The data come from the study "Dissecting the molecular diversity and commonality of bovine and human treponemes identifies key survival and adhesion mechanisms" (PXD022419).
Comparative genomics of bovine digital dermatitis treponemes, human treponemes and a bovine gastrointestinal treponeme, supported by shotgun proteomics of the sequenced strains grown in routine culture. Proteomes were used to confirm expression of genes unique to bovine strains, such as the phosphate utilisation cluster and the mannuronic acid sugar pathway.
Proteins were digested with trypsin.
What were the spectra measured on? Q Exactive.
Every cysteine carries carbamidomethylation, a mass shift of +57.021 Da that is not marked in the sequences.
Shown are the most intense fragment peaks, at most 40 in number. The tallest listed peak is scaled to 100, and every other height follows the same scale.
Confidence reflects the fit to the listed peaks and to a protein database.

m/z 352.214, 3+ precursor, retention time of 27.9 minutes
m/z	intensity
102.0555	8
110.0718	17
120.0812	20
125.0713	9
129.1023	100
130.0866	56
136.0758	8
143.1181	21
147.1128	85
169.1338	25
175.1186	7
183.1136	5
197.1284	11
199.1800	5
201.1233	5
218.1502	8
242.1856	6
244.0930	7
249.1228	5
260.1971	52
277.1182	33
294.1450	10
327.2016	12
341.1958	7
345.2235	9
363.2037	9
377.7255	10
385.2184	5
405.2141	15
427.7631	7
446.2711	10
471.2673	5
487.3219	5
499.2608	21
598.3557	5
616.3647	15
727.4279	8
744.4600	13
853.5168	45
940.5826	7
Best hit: NPVKENILK
Assignment confidence: 0.99
Not ruled out: nothing close
Molecular formula: C47H83N13O14
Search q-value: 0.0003
Source protein: M18 family aminopeptidase (TPE_1815, S6A8R5)
Assigned peaks: 147.1128 = y1, 260.1971 = y2, 487.3219 = y4, 616.3647 = y5, 744.4600 = y6, 940.5826 = y8, 129.1023 = y1-H2O, 130.0866 = y1-NH3, 242.1856 = y2-H2O, 598.3557 = y5-H2O, 727.4279 = y6-NH3, 294.1450 = b3-NH3, 102.0555 = E immonium
Further peaks fit a co-eluting peptide: RVENITGIR [z=3] - 175.1186 = y1, 345.2235 = y3, 385.2184 = b3, 446.2711 = y4, 499.2608 = b4